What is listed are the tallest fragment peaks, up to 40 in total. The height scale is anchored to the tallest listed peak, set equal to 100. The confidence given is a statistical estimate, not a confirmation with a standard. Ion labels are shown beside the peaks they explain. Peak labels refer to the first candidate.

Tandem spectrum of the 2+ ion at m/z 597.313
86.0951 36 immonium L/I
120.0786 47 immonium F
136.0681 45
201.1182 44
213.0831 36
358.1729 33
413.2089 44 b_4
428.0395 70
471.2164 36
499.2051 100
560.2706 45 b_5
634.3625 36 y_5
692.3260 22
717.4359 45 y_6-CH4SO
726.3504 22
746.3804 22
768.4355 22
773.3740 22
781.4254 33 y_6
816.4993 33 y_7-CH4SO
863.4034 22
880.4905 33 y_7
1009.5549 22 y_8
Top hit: SPEVFNLIM(ox)K 90%
Modifications: oxidation on M9
Chemical formula: C54H88N12O16S
Theoretical neutral mass: 1192.6162 Da
Explained intensity: 43%
Backbone bonds with an ion: 4 of 9
Protein: Aldehyde reductase YahK (yahK, P75691)
Protein's organism: Escherichia coli
Observed mass: 1192.611 Da

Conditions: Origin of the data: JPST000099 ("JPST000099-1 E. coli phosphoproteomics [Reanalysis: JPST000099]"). The sample under study is from Escherichia coli. Recorded for this sample: extract: phosphopeptide enrichment. enzyme=trypsin. These spectra were measured on TripleTOF 5600.